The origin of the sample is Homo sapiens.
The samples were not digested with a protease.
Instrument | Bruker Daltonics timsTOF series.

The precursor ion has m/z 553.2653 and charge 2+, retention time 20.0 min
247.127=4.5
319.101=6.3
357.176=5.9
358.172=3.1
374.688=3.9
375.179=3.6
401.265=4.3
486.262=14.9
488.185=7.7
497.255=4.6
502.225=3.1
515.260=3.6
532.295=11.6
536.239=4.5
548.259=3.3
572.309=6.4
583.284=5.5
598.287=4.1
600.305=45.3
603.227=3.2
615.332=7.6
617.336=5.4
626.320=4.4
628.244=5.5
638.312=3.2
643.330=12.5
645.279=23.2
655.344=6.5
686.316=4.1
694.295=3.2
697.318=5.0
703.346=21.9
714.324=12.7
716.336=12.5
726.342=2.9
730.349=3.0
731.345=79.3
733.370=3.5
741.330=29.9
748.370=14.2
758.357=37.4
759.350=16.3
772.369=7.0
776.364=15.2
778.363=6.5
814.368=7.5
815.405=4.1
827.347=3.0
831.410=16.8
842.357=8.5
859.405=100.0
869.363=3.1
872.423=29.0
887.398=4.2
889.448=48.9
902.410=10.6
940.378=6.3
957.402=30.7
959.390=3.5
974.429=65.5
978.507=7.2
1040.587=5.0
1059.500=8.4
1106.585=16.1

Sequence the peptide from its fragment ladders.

Given a precursor m/z of 553.2653 and a charge of 2+, the neutral mass equals 1104.516 Da.

Series: y; read from: C-terminus; start: water plus a proton (19.018):
y2 247.127: +228.109 = a gap that could be D + L/I, or E + V, or M + P
y? 776.364: +529.237 = a gap, not read here
y? 889.448: +113.084 = L/I
Remainder from the last y ion to MH+: 216.08 = a gap that could be C + L/I, or D + T, or E + S

b ions: N-terminus first, starting mass one proton (1.007):
b? 486.262: +485.255 = a gap, not read here
b? 600.305: +114.043 = N
b? 731.345: +131.040 = M
b? 859.405: +128.060 = Q
b? 974.429: +115.024 = D
Spacing between the final b ion and MH+ minus water: 113.08 = L/I

Given the precursor mass, the b ion at 486.262 and the y ion at 776.364 break bonds that are 156.10 apart: R

Partial sequence: [gap 216.08]LRNMQDL. Read L as L or I.

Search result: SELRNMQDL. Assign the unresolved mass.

Gap 216.08 -> SE (216.075)
Whole peptide: calculated 1104.523 Da, measured 1104.516.

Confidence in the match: 0.99
Identified fragments: 247.13 y2+, 357.18 y3-H2O+, 486.26 b4+, 572.31 a5+, 583.28 b5-NH3+, 600.31 b5+, 703.35 a6+, 714.32 b6-NH3+, 731.35 b6+, 758.36 y6-H2O+, 759.35 y6-H2O+ iso1, 776.36 y6+, 831.41 a7+, 859.41 b7+, 872.42 y7-NH3+, 889.45 y7+, 957.40 b8-NH3+, 974.43 b8+